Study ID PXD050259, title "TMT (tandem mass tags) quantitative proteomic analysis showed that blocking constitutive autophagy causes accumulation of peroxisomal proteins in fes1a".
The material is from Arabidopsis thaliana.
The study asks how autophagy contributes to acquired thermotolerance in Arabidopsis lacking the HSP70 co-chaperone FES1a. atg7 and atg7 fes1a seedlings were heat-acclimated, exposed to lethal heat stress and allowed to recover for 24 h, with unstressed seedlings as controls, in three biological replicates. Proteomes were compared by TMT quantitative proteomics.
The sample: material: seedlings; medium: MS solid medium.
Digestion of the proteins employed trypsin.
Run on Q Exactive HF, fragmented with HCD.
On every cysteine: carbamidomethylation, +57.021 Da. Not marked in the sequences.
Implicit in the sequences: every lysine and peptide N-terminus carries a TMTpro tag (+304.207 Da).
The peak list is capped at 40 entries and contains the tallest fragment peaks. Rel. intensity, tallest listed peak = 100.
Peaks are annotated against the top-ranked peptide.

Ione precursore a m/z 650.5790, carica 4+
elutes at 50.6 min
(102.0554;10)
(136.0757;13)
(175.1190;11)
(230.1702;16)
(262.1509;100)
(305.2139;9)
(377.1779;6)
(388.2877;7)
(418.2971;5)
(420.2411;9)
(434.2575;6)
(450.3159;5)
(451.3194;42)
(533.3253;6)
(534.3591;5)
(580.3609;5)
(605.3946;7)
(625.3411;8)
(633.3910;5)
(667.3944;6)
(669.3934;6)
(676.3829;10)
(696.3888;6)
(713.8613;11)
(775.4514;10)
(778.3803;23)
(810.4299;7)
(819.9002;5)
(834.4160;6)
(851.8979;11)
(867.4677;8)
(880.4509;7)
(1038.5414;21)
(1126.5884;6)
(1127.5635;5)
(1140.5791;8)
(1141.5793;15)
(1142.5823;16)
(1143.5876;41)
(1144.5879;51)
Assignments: 451.3194 (y1) | 669.3934 (y3) | 418.2971 (b1) | 713.8613 (b9++) | 778.3803 (b10++) | 851.8979 (b11++) | 534.3591 (y2-CH4SO) | 605.3946 (y3-CH4SO) | 102.0554 (immonium E) | 136.0757 (immonium Y) | 305.2139 (tag ion)
Suggested sequence: LSEQTERYDEM(+15.99)VEAM(+15.99)K
Match confidence: highly likely
Also possible: none close
Mods: oxidation on M11 and oxidation on M15 | Theoretical neutral mass: 2598.2803 Da | Mass error: +2.6 ppm | Intensity explained: 26% | Order not fixed by the main ion series: S2-D9, V12-E13, A14-M15